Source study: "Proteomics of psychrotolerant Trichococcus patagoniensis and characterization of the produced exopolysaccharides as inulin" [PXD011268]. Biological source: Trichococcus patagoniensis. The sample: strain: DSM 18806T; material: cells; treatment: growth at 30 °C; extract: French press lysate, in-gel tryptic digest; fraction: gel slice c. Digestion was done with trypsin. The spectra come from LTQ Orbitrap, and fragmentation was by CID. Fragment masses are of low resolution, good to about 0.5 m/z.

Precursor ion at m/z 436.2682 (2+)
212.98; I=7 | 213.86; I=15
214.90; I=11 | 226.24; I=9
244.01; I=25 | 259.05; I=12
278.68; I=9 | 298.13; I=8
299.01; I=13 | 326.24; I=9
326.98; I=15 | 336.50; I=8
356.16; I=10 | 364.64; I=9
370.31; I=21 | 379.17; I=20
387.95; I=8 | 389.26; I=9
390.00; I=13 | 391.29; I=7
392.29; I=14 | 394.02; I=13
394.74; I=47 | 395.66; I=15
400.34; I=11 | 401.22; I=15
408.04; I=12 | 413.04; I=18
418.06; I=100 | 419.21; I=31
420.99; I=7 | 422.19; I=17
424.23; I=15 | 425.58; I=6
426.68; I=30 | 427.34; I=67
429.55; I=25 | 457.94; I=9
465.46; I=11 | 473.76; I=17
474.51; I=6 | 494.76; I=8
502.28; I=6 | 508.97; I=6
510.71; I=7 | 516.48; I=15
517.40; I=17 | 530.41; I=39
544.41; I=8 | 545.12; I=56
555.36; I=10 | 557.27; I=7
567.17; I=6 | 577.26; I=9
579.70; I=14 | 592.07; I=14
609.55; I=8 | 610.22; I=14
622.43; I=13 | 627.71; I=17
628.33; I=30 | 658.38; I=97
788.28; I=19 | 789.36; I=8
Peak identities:
- y(6), 658.38
- parent-H2O++, 427.34
- y(5), 545.12
- b(7), 628.33
- y(2), 244.01
- y(7)++, 379.17
- b(3), 213.86
- b(4), 326.98
- b(7)-H2O, 610.22
Best hit: GGVLSTLPK
Estimated probability: 99%
Competing matches: none
Molecular formula: C39H70N10O12 | Calculated monoisotopic mass: 870.5175 Da | Precursor mass error: +5.0 ppm | Share of listed intensity explained: 29% | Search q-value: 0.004 | From protein: Putative oxidoreductase (C8U37_105106, A0A2T5IN10) | Location: 18-26 | Protein's organism: Trichococcus patagoniensis | Precursor neutral mass: 870.522 Da | Order not fixed by the main ion series: S5-L7, P8-K9